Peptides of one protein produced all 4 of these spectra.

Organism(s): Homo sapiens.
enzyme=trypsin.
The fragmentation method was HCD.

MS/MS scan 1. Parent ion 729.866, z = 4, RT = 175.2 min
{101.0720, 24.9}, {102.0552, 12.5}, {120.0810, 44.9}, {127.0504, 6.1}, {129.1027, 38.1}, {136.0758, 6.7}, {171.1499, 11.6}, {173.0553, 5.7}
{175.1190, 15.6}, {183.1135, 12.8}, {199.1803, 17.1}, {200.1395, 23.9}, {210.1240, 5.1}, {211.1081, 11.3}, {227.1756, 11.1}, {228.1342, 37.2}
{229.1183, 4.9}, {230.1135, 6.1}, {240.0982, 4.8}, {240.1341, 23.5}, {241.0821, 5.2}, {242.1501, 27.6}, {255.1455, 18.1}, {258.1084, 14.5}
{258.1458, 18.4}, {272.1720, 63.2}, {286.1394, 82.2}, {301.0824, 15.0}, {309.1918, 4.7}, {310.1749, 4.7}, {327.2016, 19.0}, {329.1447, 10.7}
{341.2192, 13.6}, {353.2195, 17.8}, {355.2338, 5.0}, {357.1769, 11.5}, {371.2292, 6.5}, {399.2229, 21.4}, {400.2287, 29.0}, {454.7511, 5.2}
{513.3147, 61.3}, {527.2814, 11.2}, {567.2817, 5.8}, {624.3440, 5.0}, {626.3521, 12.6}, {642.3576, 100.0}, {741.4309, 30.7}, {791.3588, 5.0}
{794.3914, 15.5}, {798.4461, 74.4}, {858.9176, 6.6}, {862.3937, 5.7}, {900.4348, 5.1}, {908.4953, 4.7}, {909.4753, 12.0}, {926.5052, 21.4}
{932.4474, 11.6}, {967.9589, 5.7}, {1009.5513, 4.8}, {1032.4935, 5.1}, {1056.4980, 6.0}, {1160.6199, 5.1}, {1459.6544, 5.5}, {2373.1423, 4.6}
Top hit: GDLLQVVQEAFEKEQEM(+15.99)QGVELQPR
Probability: 99%
Ion assignments:
{101.0720, 24.9} Imm-Q, {102.0552, 12.5} Imm-E, {120.0810, 44.9} Imm-F, {127.0504, 6.1} unknown, {129.1027, 38.1} unknown, {136.0758, 6.7} unknown, {171.1499, 11.6} unknown, {173.0553, 5.7} b2
{175.1190, 15.6} y1, {183.1135, 12.8} unknown, {199.1803, 17.1} int. LL-CO, {200.1395, 23.9} int. QV-CO, {210.1240, 5.1} unknown, {211.1081, 11.3} unknown, {227.1756, 11.1} int. LL, {228.1342, 37.2} int. QV
{229.1183, 4.9} int. DL, {230.1135, 6.1} int. QE-CO, {240.0982, 4.8} int. QE-H2O, {240.1341, 23.5} unknown, {241.0821, 5.2} unknown, {242.1501, 27.6} int. LQ, {255.1455, 18.1} y2-NH3, {258.1084, 14.5} int. QE
{258.1458, 18.4} a3, {272.1720, 63.2} y2, {286.1394, 82.2} b3, {301.0824, 15.0} unknown, {309.1918, 4.7} unknown, {310.1749, 4.7} unknown, {327.2016, 19.0} int. QVV, {329.1447, 10.7} int. QEA
{341.2192, 13.6} int. LQV, {353.2195, 17.8} unknown, {355.2338, 5.0} int. LLQ, {357.1769, 11.5} int. VQE, {371.2292, 6.5} a4, {399.2229, 21.4} b4, {400.2287, 29.0} y3, {454.7511, 5.2} y8-H2O++
{513.3147, 61.3} y4, {527.2814, 11.2} b5, {567.2817, 5.8} unknown, {624.3440, 5.0} y5-H2O, {626.3521, 12.6} b6, {642.3576, 100.0} y5, {741.4309, 30.7} y6, {791.3588, 5.0} unknown
{794.3914, 15.5} y13++, {798.4461, 74.4} y7, {858.9176, 6.6} y14++, {862.3937, 5.7} unknown, {900.4348, 5.1} unknown, {908.4953, 4.7} y8-H2O, {909.4753, 12.0} y8-NH3, {926.5052, 21.4} y8
{932.4474, 11.6} y15++, {967.9589, 5.7} y16++, {1009.5513, 4.8} unknown, {1032.4935, 5.1} y17++, {1056.4980, 6.0} unknown, {1160.6199, 5.1} unknown, {1459.6544, 5.5} unknown, {2373.1423, 4.6} y20-NH3

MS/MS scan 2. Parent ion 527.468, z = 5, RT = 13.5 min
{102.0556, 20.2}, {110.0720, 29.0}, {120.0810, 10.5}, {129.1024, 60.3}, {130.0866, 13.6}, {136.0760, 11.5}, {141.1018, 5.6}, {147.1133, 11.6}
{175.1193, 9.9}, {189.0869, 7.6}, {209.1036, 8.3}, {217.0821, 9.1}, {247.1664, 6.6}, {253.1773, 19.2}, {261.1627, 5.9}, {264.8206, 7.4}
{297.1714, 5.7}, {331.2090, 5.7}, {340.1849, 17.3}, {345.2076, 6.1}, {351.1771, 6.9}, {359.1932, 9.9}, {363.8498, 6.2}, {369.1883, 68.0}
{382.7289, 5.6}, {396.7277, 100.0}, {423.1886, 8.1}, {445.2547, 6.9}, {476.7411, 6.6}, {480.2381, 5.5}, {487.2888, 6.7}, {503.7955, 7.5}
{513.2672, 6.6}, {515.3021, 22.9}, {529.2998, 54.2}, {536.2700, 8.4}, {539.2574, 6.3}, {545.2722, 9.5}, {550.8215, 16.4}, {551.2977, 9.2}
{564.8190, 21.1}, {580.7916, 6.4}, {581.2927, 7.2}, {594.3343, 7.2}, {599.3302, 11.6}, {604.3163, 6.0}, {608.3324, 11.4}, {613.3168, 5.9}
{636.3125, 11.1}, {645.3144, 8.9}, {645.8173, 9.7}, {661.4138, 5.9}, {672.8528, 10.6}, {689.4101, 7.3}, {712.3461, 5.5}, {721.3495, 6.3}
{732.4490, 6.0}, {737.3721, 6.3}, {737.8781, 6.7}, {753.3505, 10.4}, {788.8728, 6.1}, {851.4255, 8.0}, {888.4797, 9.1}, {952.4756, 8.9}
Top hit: RPDPGRLPPAASEEAHTSNVKM(+15.99)EK
Probability: 99%
Ion assignments:
{102.0556, 20.2} Imm-E, {110.0720, 29.0} Imm-H, {120.0810, 10.5} unknown, {129.1024, 60.3} y1-H2O, {130.0866, 13.6} y1-NH3, {136.0760, 11.5} unknown, {141.1018, 5.6} unknown, {147.1133, 11.6} y1
{175.1193, 9.9} unknown, {189.0869, 7.6} int. TS, {209.1036, 8.3} int. AH, {217.0821, 9.1} int. SE, {247.1664, 6.6} unknown, {253.1773, 19.2} unknown, {261.1627, 5.9} unknown, {264.8206, 7.4} b7+++
{297.1714, 5.7} b8+++, {331.2090, 5.7} unknown, {340.1849, 17.3} b6++, {345.2076, 6.1} unknown, {351.1771, 6.9} b3-H2O, {359.1932, 9.9} y3-CH4SO, {363.8498, 6.2} y9+++, {369.1883, 68.0} b3
{382.7289, 5.6} unknown, {396.7277, 100.0} b7++, {423.1886, 8.1} y3, {445.2547, 6.9} b8++, {476.7411, 6.6} y8++, {480.2381, 5.5} unknown, {487.2888, 6.7} y4-CH4SO, {503.7955, 7.5} unknown
{513.2672, 6.6} unknown, {515.3021, 22.9} unknown, {529.2998, 54.2} b10++, {536.2700, 8.4} y9-H2O++, {539.2574, 6.3} unknown, {545.2722, 9.5} y9++, {550.8215, 16.4} unknown, {551.2977, 9.2} unknown
{564.8190, 21.1} b11++, {580.7916, 6.4} y10++, {581.2927, 7.2} y10++ 13C, {594.3343, 7.2} unknown, {599.3302, 11.6} b12-H2O++, {604.3163, 6.0} unknown, {608.3324, 11.4} b12++, {613.3168, 5.9} y11-CH4SO++
{636.3125, 11.1} y11-H2O++, {645.3144, 8.9} y11++, {645.8173, 9.7} y11++ 13C, {661.4138, 5.9} unknown, {672.8528, 10.6} b13++, {689.4101, 7.3} unknown, {712.3461, 5.5} unknown, {721.3495, 6.3} y13-CH4SO++
{732.4490, 6.0} unknown, {737.3721, 6.3} b14++, {737.8781, 6.7} b14++ 13C, {753.3505, 10.4} y13++, {788.8728, 6.1} y14++, {851.4255, 8.0} y7, {888.4797, 9.1} y8-CH4SO, {952.4756, 8.9} y8

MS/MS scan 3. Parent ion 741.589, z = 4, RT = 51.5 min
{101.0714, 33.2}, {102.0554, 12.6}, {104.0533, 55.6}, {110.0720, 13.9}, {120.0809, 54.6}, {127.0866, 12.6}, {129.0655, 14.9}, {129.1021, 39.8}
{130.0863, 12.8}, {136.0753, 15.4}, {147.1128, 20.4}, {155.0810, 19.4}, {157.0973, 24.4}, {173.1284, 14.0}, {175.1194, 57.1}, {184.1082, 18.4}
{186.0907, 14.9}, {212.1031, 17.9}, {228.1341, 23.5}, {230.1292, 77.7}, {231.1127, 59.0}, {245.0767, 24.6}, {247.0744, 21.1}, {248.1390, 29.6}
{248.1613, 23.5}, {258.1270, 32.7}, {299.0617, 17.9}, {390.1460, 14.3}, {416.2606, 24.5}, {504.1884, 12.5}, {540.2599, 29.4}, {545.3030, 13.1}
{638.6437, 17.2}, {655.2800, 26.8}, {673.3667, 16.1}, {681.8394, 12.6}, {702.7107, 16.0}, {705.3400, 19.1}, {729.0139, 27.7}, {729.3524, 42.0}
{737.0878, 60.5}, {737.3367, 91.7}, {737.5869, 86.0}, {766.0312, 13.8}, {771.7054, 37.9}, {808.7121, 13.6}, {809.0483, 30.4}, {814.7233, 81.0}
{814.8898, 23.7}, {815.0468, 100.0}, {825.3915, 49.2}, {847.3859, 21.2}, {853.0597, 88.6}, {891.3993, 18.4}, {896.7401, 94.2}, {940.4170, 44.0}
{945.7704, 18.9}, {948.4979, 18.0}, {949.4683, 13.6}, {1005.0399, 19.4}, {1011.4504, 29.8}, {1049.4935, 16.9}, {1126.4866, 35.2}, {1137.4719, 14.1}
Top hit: QFMDEQAAEREHEREEFQQEIQR
Probability: 99%
Ion assignments:
{101.0714, 33.2} a1, {102.0554, 12.6} Imm-E, {104.0533, 55.6} Imm-M, {110.0720, 13.9} Imm-H, {120.0809, 54.6} Imm-F, {127.0866, 12.6} unknown, {129.0655, 14.9} unknown, {129.1021, 39.8} unknown
{130.0863, 12.8} unknown, {136.0753, 15.4} unknown, {147.1128, 20.4} unknown, {155.0810, 19.4} unknown, {157.0973, 24.4} unknown, {173.1284, 14.0} unknown, {175.1194, 57.1} y1, {184.1082, 18.4} unknown
{186.0907, 14.9} unknown, {212.1031, 17.9} unknown, {228.1341, 23.5} unknown, {230.1292, 77.7} unknown, {231.1127, 59.0} unknown, {245.0767, 24.6} int. DE, {247.0744, 21.1} int. MD, {248.1390, 29.6} a2
{248.1613, 23.5} unknown, {258.1270, 32.7} b2-H2O, {299.0617, 17.9} unknown, {390.1460, 14.3} b3-NH3, {416.2606, 24.5} y3, {504.1884, 12.5} b4-H2O, {540.2599, 29.4} unknown, {545.3030, 13.1} y4
{638.6437, 17.2} y14+++, {655.2800, 26.8} unknown, {673.3667, 16.1} y5, {681.8394, 12.6} y10++, {702.7107, 16.0} unknown, {705.3400, 19.1} y16+++, {729.0139, 27.7} y17+++, {729.3524, 42.0} y17+++ 13C
{737.0878, 60.5} p-H2O++++, {737.3367, 91.7} p-NH3++++, {737.5869, 86.0} p-NH3++++ 13C, {766.0312, 13.8} unknown, {771.7054, 37.9} y18+++, {808.7121, 13.6} unknown, {809.0483, 30.4} unknown, {814.7233, 81.0} y19+++
{814.8898, 23.7} y12++, {815.0468, 100.0} unknown, {825.3915, 49.2} unknown, {847.3859, 21.2} unknown, {853.0597, 88.6} y20+++, {891.3993, 18.4} unknown, {896.7401, 94.2} y21+++, {940.4170, 44.0} unknown
{945.7704, 18.9} y22+++, {948.4979, 18.0} y7, {949.4683, 13.6} unknown, {1005.0399, 19.4} unknown, {1011.4504, 29.8} unknown, {1049.4935, 16.9} unknown, {1126.4866, 35.2} unknown, {1137.4719, 14.1} b18-NH3++

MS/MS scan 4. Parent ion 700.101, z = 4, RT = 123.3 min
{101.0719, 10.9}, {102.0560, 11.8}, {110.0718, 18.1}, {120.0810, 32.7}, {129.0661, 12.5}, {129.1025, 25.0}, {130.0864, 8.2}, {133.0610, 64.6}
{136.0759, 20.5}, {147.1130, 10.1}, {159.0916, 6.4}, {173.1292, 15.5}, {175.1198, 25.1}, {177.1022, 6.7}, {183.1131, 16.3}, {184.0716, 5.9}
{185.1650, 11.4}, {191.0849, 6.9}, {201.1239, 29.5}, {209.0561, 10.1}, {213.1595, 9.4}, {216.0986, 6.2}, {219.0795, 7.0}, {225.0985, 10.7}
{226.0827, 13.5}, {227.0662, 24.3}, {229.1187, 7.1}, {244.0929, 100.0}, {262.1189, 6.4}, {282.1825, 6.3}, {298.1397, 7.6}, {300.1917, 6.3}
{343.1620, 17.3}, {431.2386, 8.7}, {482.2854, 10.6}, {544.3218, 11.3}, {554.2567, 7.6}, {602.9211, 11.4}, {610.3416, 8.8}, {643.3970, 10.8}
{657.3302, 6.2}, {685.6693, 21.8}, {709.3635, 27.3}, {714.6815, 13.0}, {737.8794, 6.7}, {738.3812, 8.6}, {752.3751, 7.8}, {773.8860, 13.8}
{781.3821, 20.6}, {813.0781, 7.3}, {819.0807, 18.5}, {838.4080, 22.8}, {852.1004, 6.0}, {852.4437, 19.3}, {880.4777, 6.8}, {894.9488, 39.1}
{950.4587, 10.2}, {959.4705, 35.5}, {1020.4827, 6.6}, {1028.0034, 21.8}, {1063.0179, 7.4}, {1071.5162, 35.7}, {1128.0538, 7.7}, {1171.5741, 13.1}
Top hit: DQVLSLSHEIEEC(+57.02)RSELEVLQQR
Probability: 99%
Ion assignments:
{101.0719, 10.9} Imm-Q, {102.0560, 11.8} Imm-E, {110.0718, 18.1} Imm-H, {120.0810, 32.7} unknown, {129.0661, 12.5} unknown, {129.1025, 25.0} unknown, {130.0864, 8.2} unknown, {133.0610, 64.6} unknown
{136.0759, 20.5} unknown, {147.1130, 10.1} unknown, {159.0916, 6.4} unknown, {173.1292, 15.5} int. LS-CO, {175.1198, 25.1} y1, {177.1022, 6.7} unknown, {183.1131, 16.3} int. LS-H2O, {184.0716, 5.9} unknown
{185.1650, 11.4} int. VL-CO, {191.0849, 6.9} unknown, {201.1239, 29.5} int. LS, {209.0561, 10.1} unknown, {213.1595, 9.4} int. VL, {216.0986, 6.2} a2, {219.0795, 7.0} unknown, {225.0985, 10.7} int. SH
{226.0827, 13.5} b2-H2O, {227.0662, 24.3} b2-NH3, {229.1187, 7.1} int. EV, {244.0929, 100.0} b2, {262.1189, 6.4} unknown, {282.1825, 6.3} int. VLS-H2O, {298.1397, 7.6} unknown, {300.1917, 6.3} int. VLS
{343.1620, 17.3} b3, {431.2386, 8.7} y3, {482.2854, 10.6} unknown, {544.3218, 11.3} y4, {554.2567, 7.6} unknown, {602.9211, 11.4} unknown, {610.3416, 8.8} unknown, {643.3970, 10.8} unknown
{657.3302, 6.2} unknown, {685.6693, 21.8} y16+++, {709.3635, 27.3} y11++, {714.6815, 13.0} y17+++, {737.8794, 6.7} unknown, {738.3812, 8.6} unknown, {752.3751, 7.8} y18+++, {773.8860, 13.8} y12++
{781.3821, 20.6} y19+++, {813.0781, 7.3} unknown, {819.0807, 18.5} y20+++, {838.4080, 22.8} y13++, {852.1004, 6.0} y21+++, {852.4437, 19.3} unknown, {880.4777, 6.8} unknown, {894.9488, 39.1} y14++
{950.4587, 10.2} y15-H2O++, {959.4705, 35.5} y15++, {1020.4827, 6.6} unknown, {1028.0034, 21.8} y16++, {1063.0179, 7.4} unknown, {1071.5162, 35.7} y17++, {1128.0538, 7.7} y18++, {1171.5741, 13.1} y19++

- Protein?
  Pericentrin (PCNT, O95613).